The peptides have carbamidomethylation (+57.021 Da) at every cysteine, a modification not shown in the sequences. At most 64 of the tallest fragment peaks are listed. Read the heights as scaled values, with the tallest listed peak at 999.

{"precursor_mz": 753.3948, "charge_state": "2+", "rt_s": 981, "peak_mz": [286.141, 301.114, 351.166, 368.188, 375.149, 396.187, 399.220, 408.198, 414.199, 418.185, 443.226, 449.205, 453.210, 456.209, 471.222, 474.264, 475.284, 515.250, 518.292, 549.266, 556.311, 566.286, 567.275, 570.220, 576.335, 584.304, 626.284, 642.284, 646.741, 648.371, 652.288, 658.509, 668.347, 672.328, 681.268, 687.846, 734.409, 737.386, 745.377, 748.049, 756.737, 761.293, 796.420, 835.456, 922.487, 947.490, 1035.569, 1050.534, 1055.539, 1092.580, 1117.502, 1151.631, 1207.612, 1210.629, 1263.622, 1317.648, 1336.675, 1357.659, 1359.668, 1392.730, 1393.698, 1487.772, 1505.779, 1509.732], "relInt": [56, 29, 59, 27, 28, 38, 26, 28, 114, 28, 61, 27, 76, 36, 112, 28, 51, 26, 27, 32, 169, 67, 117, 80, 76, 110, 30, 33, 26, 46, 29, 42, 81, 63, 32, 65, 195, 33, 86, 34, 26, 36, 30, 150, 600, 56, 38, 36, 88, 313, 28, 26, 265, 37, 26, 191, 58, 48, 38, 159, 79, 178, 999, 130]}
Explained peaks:
ion	m/z
y4	475.284
y5 +T	576.335
y7 +SA	734.409
y8 +T	835.456
y9 +S	922.487
y10 +I	1035.569
y10++	518.292
y11 +G	1092.580
y12 +D	1207.612
y13++ +Q	668.347
b4	414.199
b5 +G	471.222
b6 +I	584.304
b14	1359.668
y13-H2O	1317.648
y14-H2O++	687.846
b4-H2O	396.187
b5-H2O	453.210
b6-H2O	566.286
b6-NH3	567.275
a5	443.226
a6	556.311
p	1505.779
int DGI	286.141
int GQD	301.114
Top hit: IGQDGISTSATTNLK, probability 0.99
Modified residues: none; Chemical formula: C62H108N18O25; Theoretical neutral mass: 1504.7733 Da; Backbone bonds with an ion: 10 of 14; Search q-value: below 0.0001; Organism: Homo sapiens; Precursor neutral mass: 1504.775 Da; Residues whose order the peaks leave open: I1-G2, S9-A10, T12-L14

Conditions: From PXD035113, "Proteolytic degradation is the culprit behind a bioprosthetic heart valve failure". The specimen is from Homo sapiens. Leaflet tissue homogenised in T-PER with protease inhibitors, acetone precipitation, urea, DTT/iodoacetamide, trypsin digestion, C18 ZipTip desalting; nanoUHPLC C18 (Bruker Fifteen column), timsTOF Pro DDA-PASEF, positive mode. The protease here was trypsin.